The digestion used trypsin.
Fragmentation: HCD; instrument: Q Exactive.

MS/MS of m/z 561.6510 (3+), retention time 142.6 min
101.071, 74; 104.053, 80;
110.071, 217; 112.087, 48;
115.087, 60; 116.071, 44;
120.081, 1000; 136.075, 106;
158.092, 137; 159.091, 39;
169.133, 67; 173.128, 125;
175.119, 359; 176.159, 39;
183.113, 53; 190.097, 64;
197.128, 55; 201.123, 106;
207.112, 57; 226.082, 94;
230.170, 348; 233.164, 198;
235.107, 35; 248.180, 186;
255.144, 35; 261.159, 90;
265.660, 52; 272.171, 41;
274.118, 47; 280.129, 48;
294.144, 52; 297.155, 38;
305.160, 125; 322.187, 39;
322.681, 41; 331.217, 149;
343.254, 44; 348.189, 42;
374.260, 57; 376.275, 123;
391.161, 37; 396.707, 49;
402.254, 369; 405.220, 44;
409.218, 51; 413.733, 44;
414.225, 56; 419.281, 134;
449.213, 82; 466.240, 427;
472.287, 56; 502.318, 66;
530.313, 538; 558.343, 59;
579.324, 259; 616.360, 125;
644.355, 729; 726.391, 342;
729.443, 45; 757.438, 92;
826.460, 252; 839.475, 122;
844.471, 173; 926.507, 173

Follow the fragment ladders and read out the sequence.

Precursor at m/z 561.6510 and 3+, hence neutral mass 1681.931 Da.

y ions: C-terminus first, starting mass water plus a proton (19.018):
y1 175.119: +156.101 = R
y2 322.187: +147.068 = F
y3 409.218: +87.031 = S
y4 466.240: +57.022 = G
y5 579.324: +113.084 = L/I
y6 726.391: +147.067 = F
y7 839.475: +113.084 = L/I
y8 926.507: +87.032 = S
Last y ion to whole peptide (MH+): 756.43 = an open gap

The b series goes from the N-terminus, and its starting value is a proton (1.007):
b1 331.217: +330.210 = T with the terminal +229.16
b2 402.254: +71.037 = A
b3 530.313: +128.059 = Q
b4 644.355: +114.042 = N
b5 757.438: +113.083 = L/I
b6 844.471: +87.033 = S

The matching peptide is (tmt)-TAQNLSIFLGSFR; 1681.935 Da is its calculated mass. Note that the steps do not separate L from I.

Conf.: very strong
Fragment annotation: [(175.119, "y1 +R"), (322.187, "y2 +F"), (409.218, "y3 +S"), (466.240, "y4 +G"), (579.324, "y5 +L"), (726.391, "y6 +F"), (839.475, "y7 +I"), (926.507, "y8 +S"), (331.217, "b1 +(tmt)-T"), (402.254, "b2 +A"), (530.313, "b3 +Q"), (644.355, "b4 +N"), (757.438, "b5 +L"), (844.471, "b6 +S"), (158.092, "y1-17"), (305.160, "y2-17"), (449.213, "y4-17"), (826.460, "b6-18"), (374.260, "a2"), (502.318, "a3"), (616.360, "a4"), (729.443, "a5"), (173.128, "LS-28 internal"), (183.113, "LS-18 internal"), (201.123, "LS internal"), (207.112, "SF-28 internal"), (233.164, "IF-28 internal"), (235.107, "SF internal"), (261.159, "IF internal"), (348.189, "SIF internal"), (101.071, "immonium Q"), (112.087, "immonium R-17"), (120.081, "immonium F"), (230.170, "intact tag")]